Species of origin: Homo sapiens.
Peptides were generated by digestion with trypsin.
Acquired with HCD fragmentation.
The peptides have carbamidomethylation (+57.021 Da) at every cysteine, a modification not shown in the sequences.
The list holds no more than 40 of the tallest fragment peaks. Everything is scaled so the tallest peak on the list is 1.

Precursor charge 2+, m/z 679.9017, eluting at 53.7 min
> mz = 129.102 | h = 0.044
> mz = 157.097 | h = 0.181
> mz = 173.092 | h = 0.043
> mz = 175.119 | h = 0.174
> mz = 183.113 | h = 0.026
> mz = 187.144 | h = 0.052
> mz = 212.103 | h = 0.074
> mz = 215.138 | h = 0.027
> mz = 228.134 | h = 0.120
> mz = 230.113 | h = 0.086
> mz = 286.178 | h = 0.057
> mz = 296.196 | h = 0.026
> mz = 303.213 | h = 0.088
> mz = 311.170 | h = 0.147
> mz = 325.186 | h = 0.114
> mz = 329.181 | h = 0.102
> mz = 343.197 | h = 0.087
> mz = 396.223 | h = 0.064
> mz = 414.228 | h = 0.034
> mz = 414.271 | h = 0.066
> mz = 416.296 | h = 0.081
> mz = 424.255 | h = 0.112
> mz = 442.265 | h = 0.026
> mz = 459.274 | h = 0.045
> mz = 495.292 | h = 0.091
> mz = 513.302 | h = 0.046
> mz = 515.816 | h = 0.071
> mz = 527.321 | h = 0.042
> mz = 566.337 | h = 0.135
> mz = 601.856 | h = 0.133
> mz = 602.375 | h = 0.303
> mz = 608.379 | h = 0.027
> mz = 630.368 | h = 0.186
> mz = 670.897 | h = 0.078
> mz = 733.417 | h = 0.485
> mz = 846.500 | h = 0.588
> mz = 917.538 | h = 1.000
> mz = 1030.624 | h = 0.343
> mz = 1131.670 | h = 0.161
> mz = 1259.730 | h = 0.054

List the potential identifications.
VGATLALMWLKR, very high

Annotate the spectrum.
129.10 is a2; 157.10 is b2; 173.09 is int(AT); 175.12 is y1; 187.14 is int(TL-CO); 212.10 is int(GAT-H2O); 215.14 is int(TL); 228.13 is b3; 230.11 is int(GAT); 286.18 is int(ATL); 303.21 is y2; 311.17 is b4-H2O; 329.18 is b4; 343.20 is int(GATL); 414.27 is a5; 416.30 is y3; 424.26 is b5-H2O; 442.27 is b5; 459.27 is y7++; 495.29 is b6-H2O; 513.30 is b6; 515.82 is y8++; 566.34 is y9++; 601.86 is y10++; 602.38 is y4; 608.38 is b7-H2O; 630.37 is y11++; 670.90 is p-H2O++; 733.42 is y5; 846.50 is y6; 917.54 is y7; 1030.62 is y8; 1131.67 is y9; 1259.73 is y11